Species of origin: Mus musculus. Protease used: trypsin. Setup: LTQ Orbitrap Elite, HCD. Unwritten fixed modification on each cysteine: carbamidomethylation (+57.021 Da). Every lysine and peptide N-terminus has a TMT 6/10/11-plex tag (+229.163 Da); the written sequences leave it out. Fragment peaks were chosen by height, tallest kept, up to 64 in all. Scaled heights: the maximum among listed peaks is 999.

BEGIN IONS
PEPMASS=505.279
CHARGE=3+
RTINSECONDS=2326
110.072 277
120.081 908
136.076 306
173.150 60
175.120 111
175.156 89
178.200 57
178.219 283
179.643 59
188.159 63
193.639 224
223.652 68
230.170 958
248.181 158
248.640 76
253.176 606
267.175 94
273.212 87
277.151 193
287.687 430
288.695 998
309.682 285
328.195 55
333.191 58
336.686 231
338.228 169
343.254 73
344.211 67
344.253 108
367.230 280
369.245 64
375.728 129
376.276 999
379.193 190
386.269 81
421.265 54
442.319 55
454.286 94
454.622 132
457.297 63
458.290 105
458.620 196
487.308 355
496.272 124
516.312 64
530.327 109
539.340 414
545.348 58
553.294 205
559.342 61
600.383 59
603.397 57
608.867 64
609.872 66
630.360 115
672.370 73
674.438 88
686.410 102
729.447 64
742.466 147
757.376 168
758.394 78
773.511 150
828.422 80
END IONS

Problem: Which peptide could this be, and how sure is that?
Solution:
- HEGFGAFYK [0.99]

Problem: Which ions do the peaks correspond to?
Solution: {"y1": 376.276, "intact tag": 230.170, "imm F": 120.081, "y2": 539.340, "imm Y": 136.076, "b1": 367.230, "imm H": 110.072, "b3": 553.294, "b3^2": 277.151, "b5^2": 379.193, "b2": 496.272, "y3": 686.410, "b6": 828.422, "b2^2": 248.640}

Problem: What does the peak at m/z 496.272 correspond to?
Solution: For m/z 496.272, the assignment is b2: the first 2 residues (HE), charge 1+.

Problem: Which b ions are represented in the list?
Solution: b1, b2, b3, b5 and b6.

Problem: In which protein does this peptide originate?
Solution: Mitochondrial adenyl nucleotide antiporter SLC25A24 (Slc25a24, Q8BMD8), residues 335 to 343.

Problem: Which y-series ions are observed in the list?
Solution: y1, y2 and y3.